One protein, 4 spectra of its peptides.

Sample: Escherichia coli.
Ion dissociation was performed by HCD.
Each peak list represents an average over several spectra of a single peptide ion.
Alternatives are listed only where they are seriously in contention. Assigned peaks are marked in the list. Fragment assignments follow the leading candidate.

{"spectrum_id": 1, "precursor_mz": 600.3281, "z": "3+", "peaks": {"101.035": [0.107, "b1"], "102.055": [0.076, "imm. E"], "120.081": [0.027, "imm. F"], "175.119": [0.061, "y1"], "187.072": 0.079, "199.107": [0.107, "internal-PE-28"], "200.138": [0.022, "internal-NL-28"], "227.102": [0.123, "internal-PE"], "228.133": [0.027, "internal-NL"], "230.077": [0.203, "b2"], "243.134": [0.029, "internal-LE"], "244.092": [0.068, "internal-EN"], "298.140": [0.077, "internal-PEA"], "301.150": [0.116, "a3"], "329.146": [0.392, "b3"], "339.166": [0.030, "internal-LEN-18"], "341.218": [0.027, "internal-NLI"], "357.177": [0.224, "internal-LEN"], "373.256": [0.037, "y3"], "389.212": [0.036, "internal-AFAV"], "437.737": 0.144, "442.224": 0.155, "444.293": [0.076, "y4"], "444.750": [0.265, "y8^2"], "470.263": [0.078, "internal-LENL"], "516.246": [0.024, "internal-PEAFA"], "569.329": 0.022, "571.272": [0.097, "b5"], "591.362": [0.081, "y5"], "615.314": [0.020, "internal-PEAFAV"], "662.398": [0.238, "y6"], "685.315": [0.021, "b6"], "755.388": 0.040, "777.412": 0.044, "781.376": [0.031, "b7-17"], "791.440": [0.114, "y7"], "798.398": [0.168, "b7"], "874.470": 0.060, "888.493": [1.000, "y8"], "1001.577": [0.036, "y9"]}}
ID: [Carbamyl]-GEVLENLIPEAFAVVR
Assignment confidence: firm

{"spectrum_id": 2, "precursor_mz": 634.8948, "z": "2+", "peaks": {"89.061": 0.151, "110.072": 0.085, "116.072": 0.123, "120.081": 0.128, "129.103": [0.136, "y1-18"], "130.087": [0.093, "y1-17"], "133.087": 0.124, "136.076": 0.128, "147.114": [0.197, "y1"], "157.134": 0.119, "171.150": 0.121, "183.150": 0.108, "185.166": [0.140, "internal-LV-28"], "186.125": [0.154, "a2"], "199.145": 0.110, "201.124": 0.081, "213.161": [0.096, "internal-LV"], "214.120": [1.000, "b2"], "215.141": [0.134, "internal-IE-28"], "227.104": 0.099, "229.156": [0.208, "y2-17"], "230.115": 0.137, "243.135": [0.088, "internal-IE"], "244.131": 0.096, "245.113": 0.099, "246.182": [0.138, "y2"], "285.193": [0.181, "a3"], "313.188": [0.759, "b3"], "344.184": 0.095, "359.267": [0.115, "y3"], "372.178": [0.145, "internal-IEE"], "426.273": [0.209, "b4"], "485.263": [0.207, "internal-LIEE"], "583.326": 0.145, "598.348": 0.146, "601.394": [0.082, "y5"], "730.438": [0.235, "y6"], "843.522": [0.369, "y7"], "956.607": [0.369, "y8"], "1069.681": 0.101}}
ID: [Carbamyl]-GLVLIEELLVK
Assignment confidence: firm

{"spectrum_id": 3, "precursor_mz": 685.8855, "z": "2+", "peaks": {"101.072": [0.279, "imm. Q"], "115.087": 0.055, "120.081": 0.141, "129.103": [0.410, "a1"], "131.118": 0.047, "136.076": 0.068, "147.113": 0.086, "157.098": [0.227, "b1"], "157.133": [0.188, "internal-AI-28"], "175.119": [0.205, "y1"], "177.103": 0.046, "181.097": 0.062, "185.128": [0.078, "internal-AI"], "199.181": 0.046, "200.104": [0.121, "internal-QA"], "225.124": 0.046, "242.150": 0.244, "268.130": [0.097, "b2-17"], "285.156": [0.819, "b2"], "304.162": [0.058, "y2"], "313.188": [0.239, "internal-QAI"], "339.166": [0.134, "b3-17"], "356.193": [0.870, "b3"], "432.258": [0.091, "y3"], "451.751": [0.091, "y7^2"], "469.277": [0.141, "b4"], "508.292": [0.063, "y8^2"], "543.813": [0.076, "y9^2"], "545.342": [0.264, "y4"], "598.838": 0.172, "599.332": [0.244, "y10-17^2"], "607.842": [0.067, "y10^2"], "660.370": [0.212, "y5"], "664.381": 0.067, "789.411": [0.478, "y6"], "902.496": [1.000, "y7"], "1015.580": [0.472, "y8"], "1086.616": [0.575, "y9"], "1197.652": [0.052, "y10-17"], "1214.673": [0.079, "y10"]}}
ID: [Carbamyl]-IQAIIEDIKER
Assignment confidence: firm

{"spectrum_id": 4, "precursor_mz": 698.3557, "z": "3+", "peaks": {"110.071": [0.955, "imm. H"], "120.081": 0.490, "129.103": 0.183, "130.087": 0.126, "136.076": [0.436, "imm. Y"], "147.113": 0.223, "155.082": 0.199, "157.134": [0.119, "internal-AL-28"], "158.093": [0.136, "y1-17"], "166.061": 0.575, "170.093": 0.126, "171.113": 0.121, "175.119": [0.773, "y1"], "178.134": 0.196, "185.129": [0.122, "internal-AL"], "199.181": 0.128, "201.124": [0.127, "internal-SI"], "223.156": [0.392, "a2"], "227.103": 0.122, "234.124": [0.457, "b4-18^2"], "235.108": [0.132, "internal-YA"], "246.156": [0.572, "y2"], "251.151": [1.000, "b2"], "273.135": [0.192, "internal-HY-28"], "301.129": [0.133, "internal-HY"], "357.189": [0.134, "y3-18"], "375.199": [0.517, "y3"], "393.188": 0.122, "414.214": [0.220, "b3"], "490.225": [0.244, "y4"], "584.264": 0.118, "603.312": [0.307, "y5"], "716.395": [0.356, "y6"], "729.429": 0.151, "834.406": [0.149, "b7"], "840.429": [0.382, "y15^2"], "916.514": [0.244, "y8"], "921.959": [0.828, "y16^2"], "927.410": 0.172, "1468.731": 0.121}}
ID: LHYALVDEVDSILIDEAR plus a sodium ion in place of a proton (+21.982 Da), site not determined
Assignment confidence: firm

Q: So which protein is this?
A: Protein translocase subunit SecA (secA, P10408).

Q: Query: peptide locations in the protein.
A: GEVLENLIPEAFAVVR (57-72), LHYALVDEVDSILIDEAR (203-220), GLVLIEELLVK (278-288), IQAIIEDIKER (435-445).

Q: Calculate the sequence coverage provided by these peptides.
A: 6% coverage, from 56 of 901 residues.